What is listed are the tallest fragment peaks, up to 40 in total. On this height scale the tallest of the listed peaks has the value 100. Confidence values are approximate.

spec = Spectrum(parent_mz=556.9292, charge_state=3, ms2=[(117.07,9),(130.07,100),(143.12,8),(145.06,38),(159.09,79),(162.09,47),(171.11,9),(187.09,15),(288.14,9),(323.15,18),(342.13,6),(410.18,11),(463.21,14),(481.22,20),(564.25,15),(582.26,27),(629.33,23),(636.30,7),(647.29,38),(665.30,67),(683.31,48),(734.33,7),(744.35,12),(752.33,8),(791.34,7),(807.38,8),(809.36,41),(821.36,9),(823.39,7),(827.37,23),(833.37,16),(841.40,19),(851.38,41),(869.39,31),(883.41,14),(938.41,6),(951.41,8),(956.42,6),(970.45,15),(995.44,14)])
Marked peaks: {"629.33": "y6", "970.45": "y9", "744.35": "y7", "171.11": "b2", "143.12": "a2"}
Top candidate: VAEGIDNPEDPDAAQK (90%)
Modifications: none
Molecular formula: C69H109N19O29
Monoisotopic mass: 1667.7639 Da
Share of listed intensity explained: 7%
Cleavages seen: 4 of 15
Organism: Enterobacter cloacae

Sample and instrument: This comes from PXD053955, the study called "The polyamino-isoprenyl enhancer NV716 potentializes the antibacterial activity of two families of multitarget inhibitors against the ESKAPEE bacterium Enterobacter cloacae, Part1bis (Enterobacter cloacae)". Derived from Enterobacter cloacae. Protein digestion was performed with trypsin. The mass spectrometer was Q Exactive Plus. Fragment m/z values are singly charged equivalents where a charge could be assigned, and as recorded otherwise.